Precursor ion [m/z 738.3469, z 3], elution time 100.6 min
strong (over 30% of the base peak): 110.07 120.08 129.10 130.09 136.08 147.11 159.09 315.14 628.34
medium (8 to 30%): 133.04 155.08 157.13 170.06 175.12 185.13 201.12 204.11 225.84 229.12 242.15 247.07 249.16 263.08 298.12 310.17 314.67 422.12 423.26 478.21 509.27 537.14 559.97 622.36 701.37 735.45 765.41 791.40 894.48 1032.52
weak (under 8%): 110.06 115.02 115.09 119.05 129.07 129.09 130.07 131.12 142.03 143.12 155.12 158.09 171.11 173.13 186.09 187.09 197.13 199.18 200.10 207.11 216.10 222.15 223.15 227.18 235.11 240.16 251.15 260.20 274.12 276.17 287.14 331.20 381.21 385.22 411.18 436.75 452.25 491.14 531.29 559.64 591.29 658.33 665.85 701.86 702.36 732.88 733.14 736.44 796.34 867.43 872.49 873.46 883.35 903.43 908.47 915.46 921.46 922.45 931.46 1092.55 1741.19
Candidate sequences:
- C[+39.9949]FMDFKAGGALC[+57.0215]HILGAAYK | more likely than not, 70%
Neutral mass: 2212.019 Da
Marked peaks: {"immonium H": 110.07, "immonium F": 120.08, "y1-H2O": 129.10, "y1-NH3": 130.09, "immonium C(cam)": 133.04, "immonium Y": 136.08, "y1": 147.11, "int AGG": 186.09, "int GAA": 200.10, "int GAL": 242.15, "a2": 263.08, "y2": 310.17, "y3": 381.21, "int LC[+57.0215]H": 411.18, "b3": 422.12, "y8 2+": 436.75, "y4": 452.25, "y5": 509.27, "b4": 537.14, "y6": 622.36, "y13 2+": 665.85, "y14 2+": 701.37, "y15 2+": 765.41, "b14 2+": 796.34, "y8": 872.49, "b7": 883.35, "y9": 1032.52}

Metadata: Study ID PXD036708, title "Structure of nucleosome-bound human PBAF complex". The biological material was derived from Homo sapiens. Recorded for this sample: strain: Expi293F; material: purified recombinant PBAF complex bound to acetylated nucleosome; treatment: DSS cross-linking with ADP-BeF3. Enzymatic digestion was performed using trypsin. Acquisition: HCD on Q Exactive.